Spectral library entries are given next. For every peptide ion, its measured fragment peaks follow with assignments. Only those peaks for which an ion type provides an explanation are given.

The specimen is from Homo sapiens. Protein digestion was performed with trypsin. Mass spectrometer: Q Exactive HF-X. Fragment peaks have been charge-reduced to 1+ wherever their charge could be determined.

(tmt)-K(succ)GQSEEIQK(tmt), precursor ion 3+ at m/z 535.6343
101.071	8	imm. Q
102.055	14	imm. E
230.171	100	tag ion
376.277	37	y1
458.283	27	b1
487.309	19	a2
504.336	35	y2
515.304	11	b2
615.369	6	a3
617.420	10	y3
643.363	16	b3
702.400	3	a4
712.385	8	b4-18
730.396	6	b4
831.442	3	a5
859.437	3	b5
Probability correct: 90%